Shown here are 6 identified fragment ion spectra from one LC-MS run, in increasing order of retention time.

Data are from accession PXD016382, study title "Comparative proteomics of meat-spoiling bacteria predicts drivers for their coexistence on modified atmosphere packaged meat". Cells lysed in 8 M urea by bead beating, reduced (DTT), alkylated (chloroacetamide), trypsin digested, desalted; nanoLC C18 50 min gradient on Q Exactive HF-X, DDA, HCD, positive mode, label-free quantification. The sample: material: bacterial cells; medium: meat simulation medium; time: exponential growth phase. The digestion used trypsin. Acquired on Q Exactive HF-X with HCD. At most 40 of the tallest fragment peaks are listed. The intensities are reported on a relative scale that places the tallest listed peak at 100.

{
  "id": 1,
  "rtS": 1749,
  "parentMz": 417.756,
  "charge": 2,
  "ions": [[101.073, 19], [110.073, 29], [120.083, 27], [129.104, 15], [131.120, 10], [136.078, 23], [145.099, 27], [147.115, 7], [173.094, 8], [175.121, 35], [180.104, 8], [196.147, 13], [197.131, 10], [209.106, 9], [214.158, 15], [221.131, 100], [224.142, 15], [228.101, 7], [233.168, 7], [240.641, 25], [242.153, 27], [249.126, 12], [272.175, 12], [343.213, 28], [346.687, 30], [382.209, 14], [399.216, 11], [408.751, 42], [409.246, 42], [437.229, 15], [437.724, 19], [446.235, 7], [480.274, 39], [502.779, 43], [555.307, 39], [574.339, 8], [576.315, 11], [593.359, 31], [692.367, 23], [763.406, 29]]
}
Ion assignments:
- 175.121: y1+ +R
- 272.175: y2+ +P
- 343.213: y3+ +A
- 480.274: y4+ +H
- 240.641: y4++
- 593.359: y5+ +I
- 242.153: b2+ +QL
- 224.142: b2-H2O+
- 101.073: a1+
- 214.158: a2+
- 408.751: p-H2O++
- 409.246: p-NH3++
- 110.073: Imm-H
Top candidate: QLIHAPR
Conf.: 0.99
Elemental formula: C37H63N13O9
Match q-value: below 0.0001
Stretches of unproven order: Q1-L2
Likely co-fragmented peptide: TFLQAHGVSHR, charge 3, m/z 418.23; its peaks: b2+ 249.126, y3+ 399.216, y5+ 555.307, y6+ 692.367, y7+ 763.406

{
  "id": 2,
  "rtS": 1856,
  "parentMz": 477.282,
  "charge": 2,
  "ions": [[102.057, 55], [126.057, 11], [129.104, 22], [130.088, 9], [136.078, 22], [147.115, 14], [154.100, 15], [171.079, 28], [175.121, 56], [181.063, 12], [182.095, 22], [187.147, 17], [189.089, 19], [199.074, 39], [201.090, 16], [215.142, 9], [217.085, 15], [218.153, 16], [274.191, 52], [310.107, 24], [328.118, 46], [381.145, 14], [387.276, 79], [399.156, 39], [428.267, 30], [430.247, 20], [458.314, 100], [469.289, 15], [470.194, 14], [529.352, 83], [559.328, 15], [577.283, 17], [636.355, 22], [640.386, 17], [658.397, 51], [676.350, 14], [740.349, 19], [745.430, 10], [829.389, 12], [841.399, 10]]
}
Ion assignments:
- 147.115: y1+ +K
- 218.153: y2+ +A
- 559.328: y5+ +NQV
- 658.397: y6+ +V
- 130.088: y1-NH3+
Top candidate: (pyro)-QAIVNQVAK
Conf.: 0.90
Elemental formula: C42H72N12O13
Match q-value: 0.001
Stretches of unproven order: Q1-I3, N5-V7

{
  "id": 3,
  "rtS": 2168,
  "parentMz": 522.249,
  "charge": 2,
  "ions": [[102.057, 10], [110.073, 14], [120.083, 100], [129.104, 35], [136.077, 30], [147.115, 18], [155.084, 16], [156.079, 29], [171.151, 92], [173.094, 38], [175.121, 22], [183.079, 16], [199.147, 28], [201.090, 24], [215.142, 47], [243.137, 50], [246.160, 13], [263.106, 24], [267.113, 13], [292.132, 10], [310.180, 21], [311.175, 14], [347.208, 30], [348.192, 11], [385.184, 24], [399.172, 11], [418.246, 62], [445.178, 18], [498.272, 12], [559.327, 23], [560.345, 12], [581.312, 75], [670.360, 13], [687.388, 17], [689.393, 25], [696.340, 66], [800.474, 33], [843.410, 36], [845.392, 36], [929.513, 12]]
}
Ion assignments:
- 175.121: y1+ +R
- 246.160: y2+ +A
- 347.208: y3+ +T
- 418.246: y4+ +A
- 581.312: y5+ +Y
- 696.340: y6+ +D
- 843.410: y7+ +F
- 201.090: b2+ +EA
- 183.079: b2-H2O+
- 445.178: b4-H2O+
- 102.057: a1+
- 173.094: a2+
- 263.106: internal FD
- 120.083: Imm-F
- 136.077: Imm-Y
Top candidate: EAFDYATAR
Conf.: 0.99
Elemental formula: C46H66N12O16
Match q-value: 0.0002
Stretches of unproven order: E1-A2
Likely co-fragmented peptide: IEIQGNLQK, charge 2, m/z 521.81; its peaks: y1+ 147.115, b2+ 243.137, y5+ 559.327, y6+ 687.388, y7+ 800.474, y8+ 929.513

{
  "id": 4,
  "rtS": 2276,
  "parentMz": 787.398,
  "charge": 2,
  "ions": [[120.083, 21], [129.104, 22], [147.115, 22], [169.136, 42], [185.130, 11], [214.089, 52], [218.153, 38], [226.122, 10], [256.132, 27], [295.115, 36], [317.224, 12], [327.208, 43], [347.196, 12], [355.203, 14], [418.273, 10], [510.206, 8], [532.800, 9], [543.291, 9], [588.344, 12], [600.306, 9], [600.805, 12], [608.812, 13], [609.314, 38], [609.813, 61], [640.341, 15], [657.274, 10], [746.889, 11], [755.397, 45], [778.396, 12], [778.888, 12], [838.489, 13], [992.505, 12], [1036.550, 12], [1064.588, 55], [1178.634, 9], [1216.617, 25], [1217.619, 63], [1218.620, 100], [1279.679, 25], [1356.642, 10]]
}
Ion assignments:
- 147.115: y1+ +K
- 218.153: y2+ +A
- 347.196: y3+ +E
- 588.344: y5+ +QI
- 838.489: y7+ +HI
- 1064.588: y9+ +PE
- 532.800: y9++
- 1178.634: y10+ +N
- 1279.679: y11+ +T
- 640.341: y11++
- 295.115: b2+ +FM(ox)
- 510.206: b4+ +TN
- 1356.642: b11+
- 129.104: y1-H2O+
- 755.397: p-CH4SO++
- 778.396: p-H2O++
- 778.888: p-NH3++
- 120.083: Imm-F
Top candidate: FM(ox)TNPEHIQIEAK
Conf.: 0.99
Elemental formula: C69H108N18O22S
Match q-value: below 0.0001
Stretches of unproven order: F1-M2, P5-E6, H7-I8, Q9-I10

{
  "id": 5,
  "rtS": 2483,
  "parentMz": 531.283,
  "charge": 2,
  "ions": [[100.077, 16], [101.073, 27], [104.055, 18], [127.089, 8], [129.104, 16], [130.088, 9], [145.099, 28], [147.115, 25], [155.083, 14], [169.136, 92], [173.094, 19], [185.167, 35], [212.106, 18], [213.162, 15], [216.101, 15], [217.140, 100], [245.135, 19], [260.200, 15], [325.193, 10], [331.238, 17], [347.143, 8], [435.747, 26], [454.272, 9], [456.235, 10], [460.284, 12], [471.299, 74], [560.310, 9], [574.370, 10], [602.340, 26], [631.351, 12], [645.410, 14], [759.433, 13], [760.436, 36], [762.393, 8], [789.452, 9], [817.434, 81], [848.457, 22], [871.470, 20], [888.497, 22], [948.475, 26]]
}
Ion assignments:
- 147.115: y1+ +K
- 260.200: y2+ +L
- 471.299: y4+ +PN
- 602.340: y5+ +M
- 817.434: y7+ +SQ
- 948.475: y8+ +M
- 245.135: b2+ +IM
- 129.104: y1-H2O+
- 130.088: y1-NH3+
- 454.272: y4-NH3+
- 217.140: a2+
- 212.106: internal PN
- 216.101: internal SQ
- 325.193: internal PNL
- 347.143: internal MSQ
- 456.235: internal MPNL
- 101.073: Imm-Q
- 104.055: Imm-M
Top candidate: IMSQMPNLK
Conf.: 0.99
Elemental formula: C45H80N12O13S2
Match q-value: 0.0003
Stretches of unproven order: S3-Q4, P6-N7

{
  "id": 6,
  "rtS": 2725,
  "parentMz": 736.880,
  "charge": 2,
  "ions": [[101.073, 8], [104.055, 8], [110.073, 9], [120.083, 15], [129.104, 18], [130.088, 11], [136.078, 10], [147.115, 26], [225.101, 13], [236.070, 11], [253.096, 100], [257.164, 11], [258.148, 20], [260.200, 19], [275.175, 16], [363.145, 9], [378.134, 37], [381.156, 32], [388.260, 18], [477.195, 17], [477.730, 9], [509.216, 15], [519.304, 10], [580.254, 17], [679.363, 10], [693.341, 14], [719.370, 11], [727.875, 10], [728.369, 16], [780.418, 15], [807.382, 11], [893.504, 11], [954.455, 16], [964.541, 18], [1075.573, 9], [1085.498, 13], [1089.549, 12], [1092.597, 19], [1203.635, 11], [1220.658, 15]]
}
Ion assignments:
- 147.115: y1+ +K
- 275.175: y2+ +Q
- 388.260: y3+ +L
- 519.304: y4+ +M
- 780.418: y6+ +NF
- 893.504: y7+ +I
- 964.541: y8+ +A
- 1092.597: y9+ +Q
- 1220.658: y10+ +Q
- 679.363: y11++ +H
- 253.096: b2+ +DH
- 381.156: b3+ +Q
- 509.216: b4+ +Q
- 580.254: b5+ +A
- 693.341: b6+ +I
- 807.382: b7+ +N
- 954.455: b8+ +F
- 477.730: b8++
- 1085.498: b9+ +M
- 129.104: y1-H2O+
- 130.088: y1-NH3+
- 257.164: y2-H2O+
- 258.148: y2-NH3+
- 1075.573: y9-NH3+
- 1203.635: y10-NH3+
- 363.145: b3-H2O+
- 225.101: a2+
- 727.875: p-H2O++
- 728.369: p-NH3++
- 101.073: Imm-Q
- 104.055: Imm-M
- 110.073: Imm-H
- 120.083: Imm-F
Top candidate: DHQQAINFMLQK
Conf.: 0.99
Elemental formula: C64H101N19O19S
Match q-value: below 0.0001
Stretches of unproven order: none